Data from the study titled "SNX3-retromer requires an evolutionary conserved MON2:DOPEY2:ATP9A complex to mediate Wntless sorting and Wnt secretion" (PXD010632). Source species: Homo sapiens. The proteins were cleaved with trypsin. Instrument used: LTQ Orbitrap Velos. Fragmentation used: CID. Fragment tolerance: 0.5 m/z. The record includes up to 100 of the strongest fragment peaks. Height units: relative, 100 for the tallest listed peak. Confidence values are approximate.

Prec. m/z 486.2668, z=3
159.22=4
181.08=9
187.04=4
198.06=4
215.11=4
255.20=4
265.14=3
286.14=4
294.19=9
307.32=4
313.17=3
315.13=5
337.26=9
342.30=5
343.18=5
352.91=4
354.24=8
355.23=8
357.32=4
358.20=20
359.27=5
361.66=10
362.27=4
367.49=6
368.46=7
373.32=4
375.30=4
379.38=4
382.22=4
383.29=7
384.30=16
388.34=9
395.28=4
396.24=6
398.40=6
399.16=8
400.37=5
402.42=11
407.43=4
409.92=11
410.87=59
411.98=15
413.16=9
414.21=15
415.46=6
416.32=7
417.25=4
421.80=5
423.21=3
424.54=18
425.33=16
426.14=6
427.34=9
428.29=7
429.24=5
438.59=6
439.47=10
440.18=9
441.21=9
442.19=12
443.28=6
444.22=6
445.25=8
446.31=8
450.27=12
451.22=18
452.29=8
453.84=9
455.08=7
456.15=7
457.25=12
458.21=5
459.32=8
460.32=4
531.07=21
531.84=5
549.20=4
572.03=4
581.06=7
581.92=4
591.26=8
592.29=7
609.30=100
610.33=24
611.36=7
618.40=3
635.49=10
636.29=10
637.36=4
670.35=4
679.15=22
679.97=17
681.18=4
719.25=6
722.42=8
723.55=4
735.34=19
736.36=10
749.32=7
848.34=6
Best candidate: VSK[Label:2H(4)]DDWLEWLR[Label:13C(6)] (high)
Calculated mass: 1455.7756 Da
Mass error: +2.1 ppm
Explained intensity: 24%
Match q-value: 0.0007
Organism: Homo sapiens
Residues whose order the peaks leave open: V1-S2, K3-D5, E8-W9
Identified fragments:
181.08  y1+
187.04  b2+
294.19  y2+
361.66  y5++
424.54  y9+++ or b7++
549.20  b5+
609.30  y4+
610.33  y4+ M+1
722.42  y5+
723.55  y5+ M+1
735.34  b6+
736.36  b6+ M+1